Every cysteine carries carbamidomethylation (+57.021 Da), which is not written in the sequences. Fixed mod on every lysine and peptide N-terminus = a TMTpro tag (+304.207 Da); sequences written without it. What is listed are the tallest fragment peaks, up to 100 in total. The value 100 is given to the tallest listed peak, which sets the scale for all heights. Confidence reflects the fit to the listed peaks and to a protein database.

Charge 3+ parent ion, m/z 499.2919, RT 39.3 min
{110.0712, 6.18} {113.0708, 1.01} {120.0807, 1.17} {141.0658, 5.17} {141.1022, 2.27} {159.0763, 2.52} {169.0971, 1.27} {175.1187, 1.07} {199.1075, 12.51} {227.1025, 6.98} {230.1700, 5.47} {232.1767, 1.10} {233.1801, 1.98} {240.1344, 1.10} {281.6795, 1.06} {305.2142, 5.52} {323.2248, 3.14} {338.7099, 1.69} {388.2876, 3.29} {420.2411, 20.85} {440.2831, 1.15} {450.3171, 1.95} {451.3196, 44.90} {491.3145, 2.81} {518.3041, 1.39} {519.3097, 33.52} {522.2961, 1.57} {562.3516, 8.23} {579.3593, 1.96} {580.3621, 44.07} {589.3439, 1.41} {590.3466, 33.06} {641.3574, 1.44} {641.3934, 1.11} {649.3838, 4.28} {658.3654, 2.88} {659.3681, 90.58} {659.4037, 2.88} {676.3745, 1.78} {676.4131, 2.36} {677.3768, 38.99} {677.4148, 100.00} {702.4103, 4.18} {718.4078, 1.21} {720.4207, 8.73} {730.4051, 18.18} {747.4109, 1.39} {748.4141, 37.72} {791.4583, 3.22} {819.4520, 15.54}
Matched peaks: {"y1 +K": 451.3196, "y2 +E": 580.3621, "y3 +P": 677.4148, "b1 +D": 420.2411, "b2 +V": 519.3097, "b3 +A": 590.3466, "b4 +S": 677.3768, "b5 +A": 748.4141, "b6 +A": 819.4520, "y2-H2O++": 281.6795, "y3-H2O": 659.4037, "b4-H2O": 659.3681, "b5-H2O": 730.4051, "a2": 491.3145, "a3": 562.3516, "a4": 649.3838, "a5": 720.4207, "a6": 791.4583, "internal AS-H2O": 141.0658, "internal AP-CO": 141.1022, "internal AS": 159.0763, "internal AP": 169.0971, "internal PE-CO": 199.1075, "internal PE": 227.1025, "internal AAP": 240.1344, "intact tag": 305.2142}
Peptide call: DVASAAPEK
How sure: very high, 99%
Molecular formula: C53[13C]14H112N12[15N]4O21
Calculated mass: 1494.8539 Da
Error: -0.0 ppm
Cleavages seen: 8 of 8
Organism: Rattus norvegicus
Precursor neutral mass: 1494.854 Da
Order not fixed by the main ion series: none

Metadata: The sample was obtained from Rattus norvegicus. The sample: material: hippocampus; time: young adult (8 weeks old at start); tmt mix: ethanol gavage and water gavage rats; fraction: 19. The digestion used trypsin. Instrument of acquisition: Q Exactive HF.